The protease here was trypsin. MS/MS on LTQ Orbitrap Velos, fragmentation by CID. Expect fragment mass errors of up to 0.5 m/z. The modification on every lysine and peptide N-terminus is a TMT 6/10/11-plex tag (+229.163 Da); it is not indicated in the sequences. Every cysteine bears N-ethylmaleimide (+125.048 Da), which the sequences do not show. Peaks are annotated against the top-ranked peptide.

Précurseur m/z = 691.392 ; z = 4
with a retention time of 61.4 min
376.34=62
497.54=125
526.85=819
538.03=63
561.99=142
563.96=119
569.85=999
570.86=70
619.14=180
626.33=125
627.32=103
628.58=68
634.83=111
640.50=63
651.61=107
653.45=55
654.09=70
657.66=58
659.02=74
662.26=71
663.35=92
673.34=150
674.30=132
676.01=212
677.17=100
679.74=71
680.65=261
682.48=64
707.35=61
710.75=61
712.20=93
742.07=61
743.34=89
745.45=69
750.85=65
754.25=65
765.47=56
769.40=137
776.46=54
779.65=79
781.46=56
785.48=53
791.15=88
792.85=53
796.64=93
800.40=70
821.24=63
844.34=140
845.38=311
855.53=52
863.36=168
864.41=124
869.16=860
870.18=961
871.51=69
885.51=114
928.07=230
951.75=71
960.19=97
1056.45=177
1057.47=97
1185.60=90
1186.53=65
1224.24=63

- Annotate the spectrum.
  y1 +K 376.34
y5²⁺ 561.99
y6²⁺ +E 626.33
y7²⁺ +V 676.01
y8²⁺ +R 754.25
y9³⁺ +A 526.85
y10³⁺ +E 569.85
y12²⁺ +PD 960.19
y16³⁺ 769.40
b4 743.34
b5 +T 844.34
b7 +PD 1056.45
b8 +E 1185.60
b13²⁺ 885.51
b16³⁺ +FKL 796.64
b7 iso1 1057.47
b8 iso1 1186.53

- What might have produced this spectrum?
  * CATITPDEARVEEFKLK	99%